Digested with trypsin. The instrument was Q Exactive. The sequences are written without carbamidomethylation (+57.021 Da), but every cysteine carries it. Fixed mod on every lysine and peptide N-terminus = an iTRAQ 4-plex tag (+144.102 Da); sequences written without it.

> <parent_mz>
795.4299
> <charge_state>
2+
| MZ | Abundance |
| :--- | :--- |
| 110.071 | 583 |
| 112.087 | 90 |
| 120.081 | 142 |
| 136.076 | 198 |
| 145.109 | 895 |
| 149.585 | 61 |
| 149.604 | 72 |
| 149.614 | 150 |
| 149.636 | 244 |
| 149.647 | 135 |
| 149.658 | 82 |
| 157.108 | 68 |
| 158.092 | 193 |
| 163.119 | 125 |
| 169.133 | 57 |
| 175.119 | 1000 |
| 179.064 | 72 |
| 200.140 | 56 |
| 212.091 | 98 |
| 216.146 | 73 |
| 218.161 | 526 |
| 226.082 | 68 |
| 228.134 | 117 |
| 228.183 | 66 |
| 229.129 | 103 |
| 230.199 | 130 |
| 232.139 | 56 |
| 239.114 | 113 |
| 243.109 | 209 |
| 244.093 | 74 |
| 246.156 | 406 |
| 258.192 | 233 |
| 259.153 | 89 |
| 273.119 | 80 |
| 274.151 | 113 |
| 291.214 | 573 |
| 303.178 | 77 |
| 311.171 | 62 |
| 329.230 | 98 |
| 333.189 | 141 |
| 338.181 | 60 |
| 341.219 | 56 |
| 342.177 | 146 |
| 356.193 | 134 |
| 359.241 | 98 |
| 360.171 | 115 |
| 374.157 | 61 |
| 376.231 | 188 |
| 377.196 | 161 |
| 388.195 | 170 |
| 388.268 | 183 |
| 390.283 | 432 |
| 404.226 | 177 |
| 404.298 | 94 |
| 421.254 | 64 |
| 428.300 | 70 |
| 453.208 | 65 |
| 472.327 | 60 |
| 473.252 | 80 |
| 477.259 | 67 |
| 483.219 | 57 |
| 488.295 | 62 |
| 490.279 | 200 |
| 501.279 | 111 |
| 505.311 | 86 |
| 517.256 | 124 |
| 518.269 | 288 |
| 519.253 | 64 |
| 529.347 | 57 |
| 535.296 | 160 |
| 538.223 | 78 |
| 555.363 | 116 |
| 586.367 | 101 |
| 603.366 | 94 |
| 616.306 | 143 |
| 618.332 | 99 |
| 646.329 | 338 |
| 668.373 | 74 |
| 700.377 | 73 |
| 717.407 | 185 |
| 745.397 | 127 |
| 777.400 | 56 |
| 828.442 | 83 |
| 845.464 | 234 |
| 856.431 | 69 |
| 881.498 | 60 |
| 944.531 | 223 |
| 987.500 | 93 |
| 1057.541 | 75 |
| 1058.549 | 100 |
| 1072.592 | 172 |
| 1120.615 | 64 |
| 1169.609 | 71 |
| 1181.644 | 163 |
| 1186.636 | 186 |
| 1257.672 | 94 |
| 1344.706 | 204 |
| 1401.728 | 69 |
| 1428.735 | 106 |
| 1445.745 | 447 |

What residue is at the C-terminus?
Arginine (R).

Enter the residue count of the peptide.
13 residues in total.

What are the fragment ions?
{"175.119": "y1 +R", "377.196": "y3 +MA", "490.279": "y4 +I", "603.366": "y5 +I", "717.407": "y6 +N", "845.464": "y7 +Q", "944.531": "y8 +V", "1072.592": "y9 +Q", "1186.636": "y10 +N", "1257.672": "y11 +A", "246.156": "b1 +T", "333.189": "b2 +S", "404.226": "b3 +A", "518.269": "b4 +N", "646.329": "b5 +Q", "745.397": "b6 +V", "987.500": "b8 +QN", "1344.706": "b11 +IIM", "157.108": "y1-H2O", "158.092": "y1-NH3", "229.129": "y2-NH3", "360.171": "y3-NH3", "473.252": "y4-NH3", "700.377": "y6-NH3", "828.442": "y7-NH3", "1169.609": "y10-NH3", "856.431": "b7-NH3", "218.161": "a1", "376.231": "a3", "618.332": "a5", "273.119": "int SAN", "341.219": "int NII", "342.177": "int NQV", "356.193": "int QVQ", "112.087": "immonium R-NH3", "145.109": "intact tag"}

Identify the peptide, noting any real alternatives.
TSANQVQNIIMAR - 99%

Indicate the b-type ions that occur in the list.
b1, b2, b3, b4, b5, b6, b8 and b11.

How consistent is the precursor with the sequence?
A theoretical m/z of 795.4311 puts the error at -1.5 ppm.

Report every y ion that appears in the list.
y1, y3, y4, y5, y6, y7, y8, y9, y10 and y11.